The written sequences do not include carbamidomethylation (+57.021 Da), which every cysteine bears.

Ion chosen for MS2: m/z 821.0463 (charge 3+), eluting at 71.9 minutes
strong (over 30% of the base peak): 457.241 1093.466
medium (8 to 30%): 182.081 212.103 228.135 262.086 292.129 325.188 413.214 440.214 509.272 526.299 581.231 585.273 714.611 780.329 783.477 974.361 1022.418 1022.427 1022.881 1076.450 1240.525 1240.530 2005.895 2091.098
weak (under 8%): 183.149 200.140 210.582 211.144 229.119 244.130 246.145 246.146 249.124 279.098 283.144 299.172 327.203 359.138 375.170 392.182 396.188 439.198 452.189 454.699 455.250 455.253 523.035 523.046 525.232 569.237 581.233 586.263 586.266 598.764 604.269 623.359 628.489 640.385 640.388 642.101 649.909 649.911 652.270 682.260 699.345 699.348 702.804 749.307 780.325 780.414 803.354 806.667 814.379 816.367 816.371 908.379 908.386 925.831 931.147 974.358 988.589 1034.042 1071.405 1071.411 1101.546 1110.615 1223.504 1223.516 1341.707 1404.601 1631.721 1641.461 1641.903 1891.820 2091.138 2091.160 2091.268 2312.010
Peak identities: 246.145 y2, 457.241 y4, 452.189 b4, 581.231 b5, 652.270 b6, 780.325 b7, 908.386 b8, 454.699 b8^2, 1022.427 b9, 1093.466 b10, 1240.530 b11, 228.135 y2-H2O, 229.119 y2-NH3, 440.214 y4-NH3, 814.379 y7-NH3, 1223.504 b11-NH3, 325.188 int. PNL, 327.203 int. VLN, 359.138 int. NM(ox)P, 375.170 int. LNM(ox), 439.198 int. FYQ
Rank 1: AQHDEAQQNAFYQVLNM(ox)PNLN - 0.99
Modified residues: oxidation on M17; Elemental formula: C105H157N31O36S; Monoisotopic mass: 2460.1128 Da; Mass error: +1.7 ppm; Share of listed intensity explained: 37%; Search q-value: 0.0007; Taxon: Staphylococcus aureus; Stretches of unproven order: A1-D4, Y12-M17, P18-N19, L20-N21

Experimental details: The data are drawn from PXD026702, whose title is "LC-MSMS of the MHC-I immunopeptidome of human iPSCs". Taxon: Homo sapiens. Experimental condition: strain: Fibro-iPSC; material: cells; treatment: untreated; extract: MHC class I immunoprecipitation (W6/32). No digest: the peptides were measured without adding a protease. Measurements were performed with Q Exactive HF as the instrument.